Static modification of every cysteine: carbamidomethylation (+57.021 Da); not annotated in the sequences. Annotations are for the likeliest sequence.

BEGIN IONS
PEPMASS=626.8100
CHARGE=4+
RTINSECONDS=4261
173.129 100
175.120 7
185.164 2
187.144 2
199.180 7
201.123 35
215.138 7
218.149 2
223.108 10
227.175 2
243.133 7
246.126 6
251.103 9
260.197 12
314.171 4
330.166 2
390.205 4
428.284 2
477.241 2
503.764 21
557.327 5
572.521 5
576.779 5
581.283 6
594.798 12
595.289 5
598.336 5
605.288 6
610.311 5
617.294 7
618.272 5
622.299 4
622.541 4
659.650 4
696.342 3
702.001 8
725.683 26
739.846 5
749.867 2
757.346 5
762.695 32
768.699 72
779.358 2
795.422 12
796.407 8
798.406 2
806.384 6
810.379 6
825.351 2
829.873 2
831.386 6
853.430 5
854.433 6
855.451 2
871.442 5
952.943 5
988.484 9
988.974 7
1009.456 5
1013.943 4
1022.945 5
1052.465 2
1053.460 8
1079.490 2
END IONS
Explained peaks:
ion	m/z
y2 +IK	260.197
y6	810.379
y12++	749.867
y13++ +Y	831.386
y15++ +DK	952.943
y16++ +A	988.484
y17+++ +Q	702.001
y18+++ +A	725.683
y19+++ +E	768.699
y19++++	576.779
y20+++ +L	806.384
b2 +SL	201.123
b3 +E	330.166
a2	173.129
p-H2O++++	622.299
p-NH3++++	622.541
int(LE-CO)	215.138
int(YS-CO)	223.108
int(LE)	243.133
int(YS)	251.103
int(LEA)	314.171
Best candidate: SLEAQADKYSTKEDKYEEEIK
Estimated probability: 99%
Mass error: +5.7 ppm
Backbone bonds with an ion: 10 of 20
Protein's organism: Homo sapiens
Measured neutral mass: 2503.211 Da

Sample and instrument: The sample derives from Homo sapiens. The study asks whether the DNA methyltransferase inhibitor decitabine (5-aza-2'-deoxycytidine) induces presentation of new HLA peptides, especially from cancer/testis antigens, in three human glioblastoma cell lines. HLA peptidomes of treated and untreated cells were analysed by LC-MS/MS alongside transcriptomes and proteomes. Sample details: material: glioblastoma cell line cells. Fragmentation mode: HCD.